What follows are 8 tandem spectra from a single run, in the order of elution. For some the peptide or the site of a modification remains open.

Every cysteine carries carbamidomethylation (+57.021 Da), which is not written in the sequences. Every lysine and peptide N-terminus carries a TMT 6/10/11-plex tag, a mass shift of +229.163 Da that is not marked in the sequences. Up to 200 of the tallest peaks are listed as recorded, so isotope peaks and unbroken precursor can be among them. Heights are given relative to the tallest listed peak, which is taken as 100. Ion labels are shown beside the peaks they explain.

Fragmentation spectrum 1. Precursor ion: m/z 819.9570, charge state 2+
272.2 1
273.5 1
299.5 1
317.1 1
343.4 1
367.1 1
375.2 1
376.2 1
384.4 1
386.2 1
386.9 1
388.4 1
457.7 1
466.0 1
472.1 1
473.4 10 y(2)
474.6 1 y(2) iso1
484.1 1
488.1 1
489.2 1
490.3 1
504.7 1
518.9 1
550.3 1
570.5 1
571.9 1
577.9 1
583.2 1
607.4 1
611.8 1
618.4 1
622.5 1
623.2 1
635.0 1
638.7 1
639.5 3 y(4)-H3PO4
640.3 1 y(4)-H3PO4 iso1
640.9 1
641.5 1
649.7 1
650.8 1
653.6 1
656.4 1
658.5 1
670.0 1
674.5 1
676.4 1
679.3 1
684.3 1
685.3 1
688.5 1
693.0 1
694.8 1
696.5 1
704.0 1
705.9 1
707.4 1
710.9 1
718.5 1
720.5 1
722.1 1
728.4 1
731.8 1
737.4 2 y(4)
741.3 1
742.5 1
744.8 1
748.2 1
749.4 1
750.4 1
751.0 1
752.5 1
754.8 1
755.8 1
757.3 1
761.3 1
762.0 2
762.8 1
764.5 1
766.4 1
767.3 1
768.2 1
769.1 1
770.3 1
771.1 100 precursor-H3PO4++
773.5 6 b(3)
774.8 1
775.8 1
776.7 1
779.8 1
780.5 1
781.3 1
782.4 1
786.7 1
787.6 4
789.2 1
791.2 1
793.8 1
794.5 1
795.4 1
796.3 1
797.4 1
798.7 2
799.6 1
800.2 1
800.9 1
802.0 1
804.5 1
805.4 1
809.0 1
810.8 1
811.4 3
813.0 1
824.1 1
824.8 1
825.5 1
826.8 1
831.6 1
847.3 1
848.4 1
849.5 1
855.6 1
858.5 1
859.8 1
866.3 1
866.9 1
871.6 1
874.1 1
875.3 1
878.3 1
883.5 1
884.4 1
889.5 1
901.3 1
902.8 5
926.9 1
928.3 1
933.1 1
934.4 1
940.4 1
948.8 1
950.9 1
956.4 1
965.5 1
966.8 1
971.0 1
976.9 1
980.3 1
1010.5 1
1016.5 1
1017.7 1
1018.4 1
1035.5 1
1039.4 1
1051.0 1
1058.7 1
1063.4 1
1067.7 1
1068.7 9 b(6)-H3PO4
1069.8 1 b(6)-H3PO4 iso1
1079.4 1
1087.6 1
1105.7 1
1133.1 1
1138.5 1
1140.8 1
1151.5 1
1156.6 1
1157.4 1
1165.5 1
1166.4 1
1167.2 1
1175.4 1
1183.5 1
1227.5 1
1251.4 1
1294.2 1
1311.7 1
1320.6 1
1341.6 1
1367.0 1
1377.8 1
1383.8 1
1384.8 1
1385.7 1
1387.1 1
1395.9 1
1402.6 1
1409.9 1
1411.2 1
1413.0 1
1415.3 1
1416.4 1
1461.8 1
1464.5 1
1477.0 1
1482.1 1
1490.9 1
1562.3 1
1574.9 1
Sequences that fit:
#1 AKDEPS(+79.97)PK [strong, 90%]

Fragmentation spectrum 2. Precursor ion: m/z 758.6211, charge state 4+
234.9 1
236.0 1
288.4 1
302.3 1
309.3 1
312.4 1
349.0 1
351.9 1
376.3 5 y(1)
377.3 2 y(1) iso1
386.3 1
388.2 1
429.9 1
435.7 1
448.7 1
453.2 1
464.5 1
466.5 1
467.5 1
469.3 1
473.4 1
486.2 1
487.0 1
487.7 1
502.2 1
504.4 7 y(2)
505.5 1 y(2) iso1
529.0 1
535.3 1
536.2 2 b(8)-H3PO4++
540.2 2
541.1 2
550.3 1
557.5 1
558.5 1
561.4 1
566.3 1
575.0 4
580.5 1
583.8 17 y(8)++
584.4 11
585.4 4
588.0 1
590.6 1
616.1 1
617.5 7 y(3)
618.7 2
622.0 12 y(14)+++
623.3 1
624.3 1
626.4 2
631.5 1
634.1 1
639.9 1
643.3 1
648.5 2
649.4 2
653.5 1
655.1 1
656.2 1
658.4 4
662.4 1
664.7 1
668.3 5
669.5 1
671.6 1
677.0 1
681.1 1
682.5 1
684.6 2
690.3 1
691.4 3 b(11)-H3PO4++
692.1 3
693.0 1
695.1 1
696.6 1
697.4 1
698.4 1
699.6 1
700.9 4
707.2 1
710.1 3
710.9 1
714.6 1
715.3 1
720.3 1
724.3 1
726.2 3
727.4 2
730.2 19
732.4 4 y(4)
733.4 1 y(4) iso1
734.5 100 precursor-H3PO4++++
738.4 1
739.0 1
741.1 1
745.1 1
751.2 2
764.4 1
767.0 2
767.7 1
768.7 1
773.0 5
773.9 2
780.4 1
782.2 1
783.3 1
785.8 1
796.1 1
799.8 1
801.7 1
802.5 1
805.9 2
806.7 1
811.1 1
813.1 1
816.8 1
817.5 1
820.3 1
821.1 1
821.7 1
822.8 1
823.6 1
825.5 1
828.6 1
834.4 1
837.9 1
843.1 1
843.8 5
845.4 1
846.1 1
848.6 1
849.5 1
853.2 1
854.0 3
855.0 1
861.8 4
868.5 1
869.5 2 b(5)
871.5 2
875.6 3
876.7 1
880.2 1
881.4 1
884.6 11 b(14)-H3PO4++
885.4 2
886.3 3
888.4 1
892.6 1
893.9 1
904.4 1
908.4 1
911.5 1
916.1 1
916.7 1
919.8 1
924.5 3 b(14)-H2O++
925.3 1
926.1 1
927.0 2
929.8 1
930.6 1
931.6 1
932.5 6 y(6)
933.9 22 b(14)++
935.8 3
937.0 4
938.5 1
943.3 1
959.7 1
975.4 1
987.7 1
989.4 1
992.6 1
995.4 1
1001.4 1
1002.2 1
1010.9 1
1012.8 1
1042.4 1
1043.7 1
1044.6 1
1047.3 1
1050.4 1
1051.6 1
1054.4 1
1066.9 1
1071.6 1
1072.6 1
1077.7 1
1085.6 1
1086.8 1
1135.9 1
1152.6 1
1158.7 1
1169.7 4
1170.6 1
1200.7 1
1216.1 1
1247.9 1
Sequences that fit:
#1 RT(+79.97)QSSGQDGRPQEEPHAEDLQK [weak, 50%]
#2 RTQS(+79.97)SGQDGRPQEEPHAEDLQK [very weak, 25%]
#3 RTQSS(+79.97)GQDGRPQEEPHAEDLQK [very weak, 20%]
These differ only in where the modification sits.

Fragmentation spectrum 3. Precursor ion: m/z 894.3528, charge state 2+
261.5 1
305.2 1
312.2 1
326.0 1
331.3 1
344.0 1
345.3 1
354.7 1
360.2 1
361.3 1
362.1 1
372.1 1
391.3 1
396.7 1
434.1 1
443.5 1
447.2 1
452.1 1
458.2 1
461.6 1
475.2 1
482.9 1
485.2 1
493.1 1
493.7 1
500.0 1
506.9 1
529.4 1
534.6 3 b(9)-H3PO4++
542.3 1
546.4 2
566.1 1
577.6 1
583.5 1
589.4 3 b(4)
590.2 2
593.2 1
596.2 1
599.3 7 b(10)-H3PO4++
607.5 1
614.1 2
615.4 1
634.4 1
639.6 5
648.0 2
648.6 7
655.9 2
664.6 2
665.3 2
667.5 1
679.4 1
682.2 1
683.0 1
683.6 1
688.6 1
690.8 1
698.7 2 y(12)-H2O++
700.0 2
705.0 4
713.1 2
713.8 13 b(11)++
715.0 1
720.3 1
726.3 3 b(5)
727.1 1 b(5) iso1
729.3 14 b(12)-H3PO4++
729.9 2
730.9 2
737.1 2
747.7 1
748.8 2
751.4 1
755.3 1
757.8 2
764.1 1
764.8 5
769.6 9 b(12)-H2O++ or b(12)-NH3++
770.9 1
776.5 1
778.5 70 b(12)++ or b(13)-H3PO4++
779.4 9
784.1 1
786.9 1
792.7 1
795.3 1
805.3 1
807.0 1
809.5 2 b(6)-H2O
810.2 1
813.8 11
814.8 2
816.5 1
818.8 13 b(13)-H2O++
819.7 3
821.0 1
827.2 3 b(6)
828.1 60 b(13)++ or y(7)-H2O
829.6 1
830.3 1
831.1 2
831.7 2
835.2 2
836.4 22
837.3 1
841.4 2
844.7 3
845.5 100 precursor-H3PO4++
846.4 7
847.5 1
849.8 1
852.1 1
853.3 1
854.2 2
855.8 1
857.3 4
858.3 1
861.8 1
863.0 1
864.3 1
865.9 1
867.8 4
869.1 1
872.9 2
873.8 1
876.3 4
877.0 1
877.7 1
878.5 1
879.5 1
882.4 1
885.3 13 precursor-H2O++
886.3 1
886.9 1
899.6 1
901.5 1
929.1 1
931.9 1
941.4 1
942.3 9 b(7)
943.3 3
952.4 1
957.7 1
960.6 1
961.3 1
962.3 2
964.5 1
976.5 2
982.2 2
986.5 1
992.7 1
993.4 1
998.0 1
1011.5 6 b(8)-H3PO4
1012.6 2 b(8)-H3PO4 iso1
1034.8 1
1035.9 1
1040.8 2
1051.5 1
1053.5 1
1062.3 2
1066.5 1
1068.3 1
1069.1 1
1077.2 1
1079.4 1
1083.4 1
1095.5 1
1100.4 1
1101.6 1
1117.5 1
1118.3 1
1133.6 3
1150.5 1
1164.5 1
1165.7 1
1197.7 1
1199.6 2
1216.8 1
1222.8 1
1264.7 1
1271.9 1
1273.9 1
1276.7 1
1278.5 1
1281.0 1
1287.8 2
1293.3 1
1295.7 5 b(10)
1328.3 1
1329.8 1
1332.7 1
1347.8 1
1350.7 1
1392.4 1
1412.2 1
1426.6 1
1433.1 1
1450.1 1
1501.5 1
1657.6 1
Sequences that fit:
#1 GSSQHTDS(+79.97)GEMEVD [very strong, 98%]

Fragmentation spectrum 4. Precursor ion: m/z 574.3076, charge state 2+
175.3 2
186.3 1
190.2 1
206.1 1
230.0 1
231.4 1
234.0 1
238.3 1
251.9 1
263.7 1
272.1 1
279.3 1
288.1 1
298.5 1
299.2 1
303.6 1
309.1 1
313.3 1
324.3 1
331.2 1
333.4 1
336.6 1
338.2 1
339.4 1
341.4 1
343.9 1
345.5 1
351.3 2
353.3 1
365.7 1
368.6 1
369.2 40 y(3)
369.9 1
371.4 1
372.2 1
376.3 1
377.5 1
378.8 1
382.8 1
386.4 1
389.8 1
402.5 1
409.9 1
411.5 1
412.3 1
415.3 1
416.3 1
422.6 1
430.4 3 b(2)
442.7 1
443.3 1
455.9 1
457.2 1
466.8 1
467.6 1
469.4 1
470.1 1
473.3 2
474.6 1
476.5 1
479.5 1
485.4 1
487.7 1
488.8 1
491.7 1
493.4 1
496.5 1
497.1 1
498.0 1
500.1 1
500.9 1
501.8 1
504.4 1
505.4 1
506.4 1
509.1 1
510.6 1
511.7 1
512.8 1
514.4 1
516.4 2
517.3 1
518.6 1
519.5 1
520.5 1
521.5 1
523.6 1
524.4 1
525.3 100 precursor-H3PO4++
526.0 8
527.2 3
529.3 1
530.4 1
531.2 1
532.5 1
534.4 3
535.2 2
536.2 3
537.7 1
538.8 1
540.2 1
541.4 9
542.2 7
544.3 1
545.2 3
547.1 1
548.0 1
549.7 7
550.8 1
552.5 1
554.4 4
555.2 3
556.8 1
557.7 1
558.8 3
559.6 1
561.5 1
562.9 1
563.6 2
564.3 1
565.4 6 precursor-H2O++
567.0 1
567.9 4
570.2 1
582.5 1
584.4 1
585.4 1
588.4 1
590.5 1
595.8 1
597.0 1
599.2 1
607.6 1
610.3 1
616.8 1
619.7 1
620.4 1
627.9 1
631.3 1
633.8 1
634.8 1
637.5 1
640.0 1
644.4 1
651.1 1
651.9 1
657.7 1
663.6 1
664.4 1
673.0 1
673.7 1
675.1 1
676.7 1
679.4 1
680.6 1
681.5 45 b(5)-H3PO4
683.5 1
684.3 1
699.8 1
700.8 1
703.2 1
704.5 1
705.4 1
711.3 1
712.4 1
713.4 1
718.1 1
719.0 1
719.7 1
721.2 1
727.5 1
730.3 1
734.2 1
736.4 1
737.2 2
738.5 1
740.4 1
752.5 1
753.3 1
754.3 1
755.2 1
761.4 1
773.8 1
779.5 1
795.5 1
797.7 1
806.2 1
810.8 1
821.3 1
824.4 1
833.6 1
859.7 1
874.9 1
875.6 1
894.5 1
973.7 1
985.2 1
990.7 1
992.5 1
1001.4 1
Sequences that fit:
#1 TVPAT(+79.97)PPR [moderate, 70%]
#2 other [very weak, 30%]

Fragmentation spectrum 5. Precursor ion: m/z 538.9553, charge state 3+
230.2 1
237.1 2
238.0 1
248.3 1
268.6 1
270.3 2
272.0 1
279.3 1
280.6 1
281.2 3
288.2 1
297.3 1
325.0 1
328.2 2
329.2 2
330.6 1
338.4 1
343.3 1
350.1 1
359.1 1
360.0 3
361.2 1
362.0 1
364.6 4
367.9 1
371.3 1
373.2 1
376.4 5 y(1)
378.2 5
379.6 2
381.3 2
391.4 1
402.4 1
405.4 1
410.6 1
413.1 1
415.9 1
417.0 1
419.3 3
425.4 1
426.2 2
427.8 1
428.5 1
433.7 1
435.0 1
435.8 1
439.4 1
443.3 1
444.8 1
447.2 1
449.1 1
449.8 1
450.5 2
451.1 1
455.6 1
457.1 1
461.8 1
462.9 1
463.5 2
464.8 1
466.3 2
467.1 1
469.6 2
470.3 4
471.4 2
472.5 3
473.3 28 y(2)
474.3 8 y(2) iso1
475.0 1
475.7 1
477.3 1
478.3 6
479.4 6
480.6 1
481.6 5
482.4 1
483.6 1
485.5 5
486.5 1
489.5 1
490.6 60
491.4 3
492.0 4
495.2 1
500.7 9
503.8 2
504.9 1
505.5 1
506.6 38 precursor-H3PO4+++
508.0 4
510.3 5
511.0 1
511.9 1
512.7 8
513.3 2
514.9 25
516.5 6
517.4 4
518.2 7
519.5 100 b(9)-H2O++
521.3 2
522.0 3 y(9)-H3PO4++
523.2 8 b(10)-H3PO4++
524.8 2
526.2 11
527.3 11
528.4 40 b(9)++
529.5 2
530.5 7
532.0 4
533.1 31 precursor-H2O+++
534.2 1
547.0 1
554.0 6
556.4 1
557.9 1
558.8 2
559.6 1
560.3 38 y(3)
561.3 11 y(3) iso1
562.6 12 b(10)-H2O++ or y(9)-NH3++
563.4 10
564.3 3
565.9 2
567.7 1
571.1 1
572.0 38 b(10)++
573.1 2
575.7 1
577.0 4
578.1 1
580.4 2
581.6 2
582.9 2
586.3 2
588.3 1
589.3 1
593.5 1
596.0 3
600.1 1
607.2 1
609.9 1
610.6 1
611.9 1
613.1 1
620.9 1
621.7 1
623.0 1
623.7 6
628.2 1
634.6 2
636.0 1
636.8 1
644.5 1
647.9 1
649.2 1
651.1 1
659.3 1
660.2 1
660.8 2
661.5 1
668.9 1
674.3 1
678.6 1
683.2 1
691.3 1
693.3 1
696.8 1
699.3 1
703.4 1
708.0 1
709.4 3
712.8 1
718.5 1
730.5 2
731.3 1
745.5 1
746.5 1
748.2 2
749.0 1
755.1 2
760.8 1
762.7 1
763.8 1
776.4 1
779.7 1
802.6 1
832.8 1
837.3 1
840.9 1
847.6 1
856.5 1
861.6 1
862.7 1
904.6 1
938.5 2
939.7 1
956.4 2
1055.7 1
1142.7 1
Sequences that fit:
#1 SGTGAT(+79.97)ATVSPK [strong, 90%]
#2 SGTGATAT(+79.97)VSPK [very weak, 10%]
These differ only in where the modification sits.

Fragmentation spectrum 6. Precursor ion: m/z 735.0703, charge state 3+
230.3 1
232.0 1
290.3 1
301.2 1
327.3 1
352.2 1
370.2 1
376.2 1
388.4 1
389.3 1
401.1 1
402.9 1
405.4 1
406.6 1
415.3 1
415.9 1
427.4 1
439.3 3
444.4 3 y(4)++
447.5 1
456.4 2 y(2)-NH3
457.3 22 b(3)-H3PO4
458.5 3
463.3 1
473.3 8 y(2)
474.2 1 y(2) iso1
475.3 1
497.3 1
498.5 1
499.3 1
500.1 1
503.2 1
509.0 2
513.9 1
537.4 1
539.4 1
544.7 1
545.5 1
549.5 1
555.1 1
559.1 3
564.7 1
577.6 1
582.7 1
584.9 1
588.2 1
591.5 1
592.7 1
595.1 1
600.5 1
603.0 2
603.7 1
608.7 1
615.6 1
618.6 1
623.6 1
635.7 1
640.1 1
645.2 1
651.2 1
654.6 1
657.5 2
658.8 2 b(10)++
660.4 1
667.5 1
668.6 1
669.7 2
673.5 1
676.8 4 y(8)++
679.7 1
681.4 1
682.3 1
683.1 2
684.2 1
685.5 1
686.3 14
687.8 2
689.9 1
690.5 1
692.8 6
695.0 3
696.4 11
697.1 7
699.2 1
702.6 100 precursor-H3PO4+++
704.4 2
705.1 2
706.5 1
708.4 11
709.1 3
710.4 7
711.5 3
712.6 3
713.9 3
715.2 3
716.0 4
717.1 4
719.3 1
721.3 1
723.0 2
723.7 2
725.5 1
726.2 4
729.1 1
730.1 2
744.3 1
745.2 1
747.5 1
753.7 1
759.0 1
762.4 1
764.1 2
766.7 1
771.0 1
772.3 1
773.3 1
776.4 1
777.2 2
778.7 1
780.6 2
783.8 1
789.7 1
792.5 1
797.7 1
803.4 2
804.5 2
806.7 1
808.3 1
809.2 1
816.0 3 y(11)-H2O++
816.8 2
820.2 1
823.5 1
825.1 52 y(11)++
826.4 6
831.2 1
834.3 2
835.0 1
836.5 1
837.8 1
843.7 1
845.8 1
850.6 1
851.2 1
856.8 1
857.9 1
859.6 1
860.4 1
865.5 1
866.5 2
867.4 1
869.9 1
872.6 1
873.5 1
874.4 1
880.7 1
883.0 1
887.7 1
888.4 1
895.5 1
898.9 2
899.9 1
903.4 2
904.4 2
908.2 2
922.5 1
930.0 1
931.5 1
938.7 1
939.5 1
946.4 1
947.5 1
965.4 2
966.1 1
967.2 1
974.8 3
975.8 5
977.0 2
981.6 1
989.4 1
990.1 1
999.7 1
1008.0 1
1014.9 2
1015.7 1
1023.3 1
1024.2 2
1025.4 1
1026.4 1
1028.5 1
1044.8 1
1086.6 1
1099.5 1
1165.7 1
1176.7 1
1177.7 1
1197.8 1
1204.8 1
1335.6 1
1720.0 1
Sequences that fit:
#1 ASS(+79.97)PSLFSTEGKPK [weak, 55%]
#2 ASSPSLFS(+79.97)TEGKPK [very weak, 20%]
#3 ASSPS(+79.97)LFSTEGKPK [very weak, 10%]
#4 ASSPSLFST(+79.97)EGKPK [very weak, 5%]
These differ only in where the modification sits.

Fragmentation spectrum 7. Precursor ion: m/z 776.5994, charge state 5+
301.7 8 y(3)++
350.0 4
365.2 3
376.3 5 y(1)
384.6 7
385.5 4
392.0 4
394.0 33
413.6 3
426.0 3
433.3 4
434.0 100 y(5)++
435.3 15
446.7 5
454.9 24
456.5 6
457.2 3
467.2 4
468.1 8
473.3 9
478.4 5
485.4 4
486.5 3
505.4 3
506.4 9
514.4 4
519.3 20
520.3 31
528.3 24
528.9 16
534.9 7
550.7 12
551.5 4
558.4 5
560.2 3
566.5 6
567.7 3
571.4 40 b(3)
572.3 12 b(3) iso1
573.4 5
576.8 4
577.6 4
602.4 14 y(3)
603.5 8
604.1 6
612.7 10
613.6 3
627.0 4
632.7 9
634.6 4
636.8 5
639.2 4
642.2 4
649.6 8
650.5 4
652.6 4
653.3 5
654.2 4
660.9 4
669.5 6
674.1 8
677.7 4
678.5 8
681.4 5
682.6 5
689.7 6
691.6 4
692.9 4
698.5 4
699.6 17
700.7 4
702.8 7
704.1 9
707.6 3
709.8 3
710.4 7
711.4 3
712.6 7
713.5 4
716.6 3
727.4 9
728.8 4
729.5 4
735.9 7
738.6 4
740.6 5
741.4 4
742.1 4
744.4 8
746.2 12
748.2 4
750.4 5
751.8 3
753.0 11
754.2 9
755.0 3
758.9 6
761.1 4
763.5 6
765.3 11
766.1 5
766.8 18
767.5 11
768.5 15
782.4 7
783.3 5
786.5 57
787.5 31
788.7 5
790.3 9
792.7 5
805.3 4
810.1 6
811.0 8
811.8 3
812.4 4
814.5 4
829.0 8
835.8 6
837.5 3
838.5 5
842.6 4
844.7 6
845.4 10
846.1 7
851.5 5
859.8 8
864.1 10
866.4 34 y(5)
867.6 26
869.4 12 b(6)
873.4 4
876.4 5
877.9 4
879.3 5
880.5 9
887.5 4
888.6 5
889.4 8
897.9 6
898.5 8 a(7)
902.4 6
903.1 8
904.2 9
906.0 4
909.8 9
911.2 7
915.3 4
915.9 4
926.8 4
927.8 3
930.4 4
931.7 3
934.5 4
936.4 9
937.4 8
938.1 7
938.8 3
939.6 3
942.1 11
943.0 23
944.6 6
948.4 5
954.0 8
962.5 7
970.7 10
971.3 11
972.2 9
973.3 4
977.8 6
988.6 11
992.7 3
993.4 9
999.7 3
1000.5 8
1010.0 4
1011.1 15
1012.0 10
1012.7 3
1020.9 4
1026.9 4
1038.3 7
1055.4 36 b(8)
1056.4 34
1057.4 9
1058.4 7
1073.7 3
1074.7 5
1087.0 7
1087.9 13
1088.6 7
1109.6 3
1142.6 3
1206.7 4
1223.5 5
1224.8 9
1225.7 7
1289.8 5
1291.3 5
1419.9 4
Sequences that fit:
#1 ILDPNSGEPAPVLSSPTPTDLSTFLSFPS(+79.97)PEK [weak, 40%]
#2 ILDPNSGEPAPVLSSPTPTDLSTFLS(+79.97)FPSPEK [very weak, 20%]
#3 ILDPNSGEPAPVLSSPT(+79.97)PTDLSTFLSFPSPEK [very weak, 10%]
#4 ILDPNSGEPAPVLSS(+79.97)PTPTDLSTFLSFPSPEK [very weak, 10%]
#5 other [very weak, 20%]
These differ only in where the modification sits.

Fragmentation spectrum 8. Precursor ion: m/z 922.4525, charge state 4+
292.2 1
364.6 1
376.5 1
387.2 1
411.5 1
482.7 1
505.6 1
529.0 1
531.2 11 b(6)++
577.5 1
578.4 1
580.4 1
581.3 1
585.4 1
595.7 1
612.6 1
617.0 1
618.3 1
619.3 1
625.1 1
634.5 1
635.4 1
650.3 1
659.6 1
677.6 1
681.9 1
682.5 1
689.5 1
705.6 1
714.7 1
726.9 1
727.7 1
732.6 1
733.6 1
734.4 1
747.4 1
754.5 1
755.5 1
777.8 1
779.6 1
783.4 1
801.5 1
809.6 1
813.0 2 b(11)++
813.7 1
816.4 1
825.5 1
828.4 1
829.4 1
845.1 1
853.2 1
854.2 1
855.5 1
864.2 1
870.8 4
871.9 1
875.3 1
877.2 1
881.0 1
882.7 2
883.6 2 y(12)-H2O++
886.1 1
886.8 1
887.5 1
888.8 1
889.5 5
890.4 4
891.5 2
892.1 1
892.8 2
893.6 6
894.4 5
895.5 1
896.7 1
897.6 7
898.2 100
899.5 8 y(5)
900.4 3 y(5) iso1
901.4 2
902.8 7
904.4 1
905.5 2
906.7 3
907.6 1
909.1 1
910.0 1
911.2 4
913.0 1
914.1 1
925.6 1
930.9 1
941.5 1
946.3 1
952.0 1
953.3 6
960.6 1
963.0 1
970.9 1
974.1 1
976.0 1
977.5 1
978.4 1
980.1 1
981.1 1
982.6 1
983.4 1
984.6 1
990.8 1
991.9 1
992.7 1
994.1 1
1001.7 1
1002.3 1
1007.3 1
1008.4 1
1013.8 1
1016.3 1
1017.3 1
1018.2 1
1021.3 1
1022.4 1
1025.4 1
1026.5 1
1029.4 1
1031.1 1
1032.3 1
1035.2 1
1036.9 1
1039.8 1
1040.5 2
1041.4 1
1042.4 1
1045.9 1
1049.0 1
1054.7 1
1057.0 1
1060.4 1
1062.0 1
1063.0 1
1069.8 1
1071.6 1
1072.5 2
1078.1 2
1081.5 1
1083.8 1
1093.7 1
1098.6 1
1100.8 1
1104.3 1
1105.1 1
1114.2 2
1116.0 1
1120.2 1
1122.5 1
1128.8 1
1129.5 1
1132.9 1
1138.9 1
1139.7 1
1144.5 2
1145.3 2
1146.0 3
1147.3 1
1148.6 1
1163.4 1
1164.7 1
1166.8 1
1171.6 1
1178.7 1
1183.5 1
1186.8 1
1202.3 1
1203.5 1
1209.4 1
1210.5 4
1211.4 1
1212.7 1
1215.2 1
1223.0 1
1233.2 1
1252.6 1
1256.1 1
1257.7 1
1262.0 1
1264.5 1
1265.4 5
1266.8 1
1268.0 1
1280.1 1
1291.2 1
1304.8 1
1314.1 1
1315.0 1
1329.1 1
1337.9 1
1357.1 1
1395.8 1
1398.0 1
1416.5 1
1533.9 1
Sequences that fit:
#1 FKGPGDTSNFDDYEEEEIRVS(+79.97)INEK selected as M+1 [strong, 90%]

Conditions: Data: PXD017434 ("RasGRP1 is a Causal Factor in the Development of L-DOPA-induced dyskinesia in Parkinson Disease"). The sample was sourced from Mus musculus. The study asks how striatal RasGRP1 contributes to L-DOPA-induced dyskinesia in a 6-hydroxydopamine lesioned mouse model of Parkinson disease. Striatum from wild type and RasGRP1 knockout mice treated with L-DOPA was analysed by TMT-labelled phosphoproteomics, with both genotypes multiplexed in each plex. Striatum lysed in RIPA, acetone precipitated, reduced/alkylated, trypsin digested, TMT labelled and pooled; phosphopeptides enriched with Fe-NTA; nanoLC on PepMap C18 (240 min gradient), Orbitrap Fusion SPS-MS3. Experimental condition: material: striatum; treatment: L-DOPA; extract: phosphopeptide enrichment (Fe-NTA). Digestion protease: trypsin. Fragment spectra were generated by CID and measured on Orbitrap Fusion. Expect fragment mass errors of up to 0.5 m/z.